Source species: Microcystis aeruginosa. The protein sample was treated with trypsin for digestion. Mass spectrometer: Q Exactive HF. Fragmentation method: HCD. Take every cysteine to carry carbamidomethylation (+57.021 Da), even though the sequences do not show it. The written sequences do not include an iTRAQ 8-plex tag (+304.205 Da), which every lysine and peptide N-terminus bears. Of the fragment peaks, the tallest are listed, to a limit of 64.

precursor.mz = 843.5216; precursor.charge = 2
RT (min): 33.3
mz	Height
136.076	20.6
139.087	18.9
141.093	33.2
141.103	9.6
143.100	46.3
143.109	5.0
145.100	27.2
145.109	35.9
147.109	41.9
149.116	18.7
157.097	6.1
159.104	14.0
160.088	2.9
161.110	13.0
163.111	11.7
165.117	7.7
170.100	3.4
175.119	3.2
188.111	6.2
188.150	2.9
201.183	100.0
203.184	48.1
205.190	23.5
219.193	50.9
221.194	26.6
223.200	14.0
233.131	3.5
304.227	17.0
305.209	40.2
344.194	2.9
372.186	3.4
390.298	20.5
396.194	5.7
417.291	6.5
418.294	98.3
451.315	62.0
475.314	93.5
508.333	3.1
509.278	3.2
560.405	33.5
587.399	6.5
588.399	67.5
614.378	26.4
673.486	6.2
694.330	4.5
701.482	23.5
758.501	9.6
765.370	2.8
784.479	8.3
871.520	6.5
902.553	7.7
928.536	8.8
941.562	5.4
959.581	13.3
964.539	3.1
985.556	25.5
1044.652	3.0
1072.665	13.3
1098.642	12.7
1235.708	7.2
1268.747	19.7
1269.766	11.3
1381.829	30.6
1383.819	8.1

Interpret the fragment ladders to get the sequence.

Neutral precursor mass: 1685.029 Da, from m/z 843.5216 at charge 2+.

y ladder from the C-terminus, baseline water + proton = 19.018:
y1 451.315: +432.297 = K(+304.21)
y2 614.378: +163.063 = Y
y4 784.479: +170.101 = a gap that may be A + V, or G + L/I (this step gives no order)
y5 871.520: +87.041 = S
y6 928.536: +57.016 = G
y7 985.556: +57.020 = G
y8 1098.642: +113.086 = L/I
y10 1268.747: +170.105 = a gap that may be A + V, or G + L/I (this step gives no order)
Between the last y ion and the whole peptide (MH+): 417.29 = L/I with the terminal +304.21

b ions read from the N-terminal end; the starting point is a proton (1.007):
b1 418.294: +417.287 = L/I with the terminal +304.21
b2 475.314: +57.020 = G
b3 588.399: +113.085 = L/I
b4 701.482: +113.083 = L/I
b5 758.501: +57.019 = G
b7 902.553: +144.052 = a gap that may be G + S (this step gives no order)
b8 959.581: +57.028 = G
b9 1072.665: +113.084 = L/I
From the final b ion to the full peptide (MH+, water subtracted): 595.36 = a gap that may be K(+304.21) + Y (this step gives no order)

So the match is IGIIGGSGLYK, and its mass works out to 1685.034 Da. The masses do not tell L from I, so that choice is not read from the ladders.

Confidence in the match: 99%
Identified fragments: y1 451.315 | y2 614.378 | y4 784.479 | y5 871.520 | y6 928.536 | y7 985.556 | y8 1098.642 | y10 1268.747 | b1 418.294 | b2 475.314 | b3 588.399 | b4 701.482 | b5 758.501 | b7 902.553 | b8 959.581 | b9 1072.665 | b10 1235.708 | b8-H2O 941.562 | a1 390.298 | a3 560.405 | a4 673.486 | imm(Y) 136.076 | whole tag 305.209